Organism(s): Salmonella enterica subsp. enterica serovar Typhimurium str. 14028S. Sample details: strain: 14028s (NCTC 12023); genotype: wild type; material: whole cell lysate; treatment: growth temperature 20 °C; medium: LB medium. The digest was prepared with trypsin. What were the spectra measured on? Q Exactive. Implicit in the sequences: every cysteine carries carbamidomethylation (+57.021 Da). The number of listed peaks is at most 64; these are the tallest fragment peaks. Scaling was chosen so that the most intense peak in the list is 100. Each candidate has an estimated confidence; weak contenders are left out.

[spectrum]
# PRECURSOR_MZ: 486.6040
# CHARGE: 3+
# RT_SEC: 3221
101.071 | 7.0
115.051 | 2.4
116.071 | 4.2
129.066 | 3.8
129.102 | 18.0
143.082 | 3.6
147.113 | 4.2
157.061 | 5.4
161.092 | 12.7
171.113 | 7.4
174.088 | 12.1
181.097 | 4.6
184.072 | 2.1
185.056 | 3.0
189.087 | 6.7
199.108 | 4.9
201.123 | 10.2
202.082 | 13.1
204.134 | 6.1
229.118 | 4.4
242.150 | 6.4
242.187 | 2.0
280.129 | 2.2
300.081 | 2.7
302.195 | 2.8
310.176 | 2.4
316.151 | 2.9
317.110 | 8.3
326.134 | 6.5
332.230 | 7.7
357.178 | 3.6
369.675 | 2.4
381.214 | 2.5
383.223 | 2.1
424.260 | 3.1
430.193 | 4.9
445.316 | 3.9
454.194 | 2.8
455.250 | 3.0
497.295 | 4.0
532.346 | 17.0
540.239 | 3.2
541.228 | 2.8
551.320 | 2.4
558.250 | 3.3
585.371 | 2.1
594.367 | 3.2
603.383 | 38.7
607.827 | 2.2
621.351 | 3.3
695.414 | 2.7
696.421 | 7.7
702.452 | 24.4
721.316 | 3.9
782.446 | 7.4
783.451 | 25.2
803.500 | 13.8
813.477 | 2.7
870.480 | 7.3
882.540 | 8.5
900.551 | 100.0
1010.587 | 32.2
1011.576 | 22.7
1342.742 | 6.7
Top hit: NSDIQPTVASLKGK (confident, 99%)
Modifications: none
Monoisotopic mass: 1456.7886 Da
Cleavages seen: 12 of 13
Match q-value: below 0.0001
Observed mass: 1456.790 Da
Order not shown by the fragments: N1-S2
Fragment ions: 101.071 is imm. Q | 129.102 is y1-18 | 147.113 is y1 | 171.113 is internal VA | 174.088 is a2 | 181.097 is internal PT-18 | 184.072 is b2-18 | 185.056 is b2-17 | 199.108 is internal PT | 201.123 is internal TV | 202.082 is b2 | 204.134 is y2 | 229.118 is internal DI | 242.150 is internal IQ | 242.187 is internal LK | 300.081 is b3-17 | 302.195 is y6^2 | 316.151 is internal SDI | 317.110 is b3 | 332.230 is y3 | 357.178 is internal DIQ | 430.193 is b4 | 445.316 is y4 | 532.346 is y5 | 540.239 is b5-18 | 541.228 is b5-17 | 558.250 is b5 | 585.371 is y6-18 | 603.383 is y6 | 702.452 is y7 | 803.500 is y8 | 882.540 is y9-18 | 900.551 is y9 | 1011.576 is y10-17